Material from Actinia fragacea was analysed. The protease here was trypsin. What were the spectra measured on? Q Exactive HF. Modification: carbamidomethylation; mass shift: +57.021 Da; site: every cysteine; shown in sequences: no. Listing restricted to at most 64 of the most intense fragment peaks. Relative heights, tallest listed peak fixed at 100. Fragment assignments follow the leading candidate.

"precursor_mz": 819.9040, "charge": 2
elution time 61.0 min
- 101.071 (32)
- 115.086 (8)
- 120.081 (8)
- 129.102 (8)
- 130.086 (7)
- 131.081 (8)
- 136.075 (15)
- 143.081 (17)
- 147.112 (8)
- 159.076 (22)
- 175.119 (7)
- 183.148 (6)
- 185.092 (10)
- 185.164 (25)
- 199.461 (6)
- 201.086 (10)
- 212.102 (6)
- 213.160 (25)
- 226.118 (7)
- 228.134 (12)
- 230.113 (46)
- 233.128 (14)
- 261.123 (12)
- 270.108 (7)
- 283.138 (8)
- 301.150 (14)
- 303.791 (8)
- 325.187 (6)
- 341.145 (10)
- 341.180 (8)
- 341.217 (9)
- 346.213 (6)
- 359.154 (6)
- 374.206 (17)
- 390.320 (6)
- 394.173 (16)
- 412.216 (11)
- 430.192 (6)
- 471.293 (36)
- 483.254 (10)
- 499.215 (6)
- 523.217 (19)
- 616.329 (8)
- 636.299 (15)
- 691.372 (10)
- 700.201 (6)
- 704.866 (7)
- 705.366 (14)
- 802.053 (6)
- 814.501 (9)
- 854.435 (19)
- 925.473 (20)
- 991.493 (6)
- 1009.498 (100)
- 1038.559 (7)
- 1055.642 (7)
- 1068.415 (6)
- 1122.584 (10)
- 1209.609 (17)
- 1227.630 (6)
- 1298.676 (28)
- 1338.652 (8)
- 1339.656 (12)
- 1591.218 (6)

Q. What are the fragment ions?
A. 1009.498 [y8]; 230.113 [b3]; 159.076 [b2]; 523.217 [y4]; 374.206 [internal-LPY]; 1209.609 [y10]; 143.081 [internal-AA]; 394.173 [y3]; 636.299 [y5]; 136.075 [Y immonium]; 233.128 [internal-PY-CO]; 301.150 [b4]; 1339.656 [y11 13C]; 261.123 [internal-PY]; 201.086 [internal-AE]; 1122.584 [y9]; 616.329 [internal-PYLLE]; 147.112 [y1]; 129.102 [y1-H2O]; 283.138 [b4-H2O]; 131.081 [a2]; 115.086 [internal-AA-CO]; 1338.652 [y11]; 130.086 [y1-NH3]; 430.192 [b5]; 499.215 [b6-H2O]; 1227.630 [b12-H2O]; 359.154 [internal-AAES]; 991.493 [y8-H2O]; 212.102 [b3-H2O]

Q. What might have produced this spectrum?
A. SAAAESLPYLLECSK
Estimated probability: 0.99
Likely interfering peptide: IVQPYIAYGYPNLK (2+, m/z 819.95): 213.160 [b2]; 341.217 [b3]; 471.293 [y4]; 691.372 [y6]; 854.435 [y7]; 925.473 [y8]; 1038.559 [y9]; 1298.676 [y11]